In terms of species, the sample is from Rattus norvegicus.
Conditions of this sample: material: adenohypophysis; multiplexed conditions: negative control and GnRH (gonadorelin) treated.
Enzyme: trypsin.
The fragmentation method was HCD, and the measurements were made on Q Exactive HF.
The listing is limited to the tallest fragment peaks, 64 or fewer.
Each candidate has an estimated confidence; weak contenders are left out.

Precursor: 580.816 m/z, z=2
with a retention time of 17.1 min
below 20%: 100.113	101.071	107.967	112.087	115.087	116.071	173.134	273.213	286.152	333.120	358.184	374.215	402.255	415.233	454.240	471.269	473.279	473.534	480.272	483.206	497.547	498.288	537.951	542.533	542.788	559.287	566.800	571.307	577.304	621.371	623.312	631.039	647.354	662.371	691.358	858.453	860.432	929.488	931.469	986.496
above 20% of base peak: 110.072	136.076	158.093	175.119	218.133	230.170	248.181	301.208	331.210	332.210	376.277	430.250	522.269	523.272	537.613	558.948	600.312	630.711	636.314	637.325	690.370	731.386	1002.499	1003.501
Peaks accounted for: imm(R-NH3) 112.087 | imm(Y) 136.076 | y1-NH3 158.093 | y1 175.119 | whole tag 230.170 | a1 273.213 | y3-NH3 286.152 | b1 301.208 | y4 374.215 | a2 402.255 | b2 430.250 | y5-NH3 454.240 | y5 471.269 | a4 662.371 | b4 690.370 | y7 731.386 | b6 858.453 | y8 860.432 | b7 929.488
Candidates, best first:
  [+229.1629]-AEPYPAAGR, probability 99%
Formula: C49[13C]4H82N13[15N]O15 | Monoisotopic mass: 1159.6189 Da | Intensity explained: 40% | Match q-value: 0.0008 | Source protein: Nuclear receptor subfamily 2 group F member 6 (Nr2f6, O09017) | Protein positions: 168-176 | Order not fixed by the main ion series: P3-Y4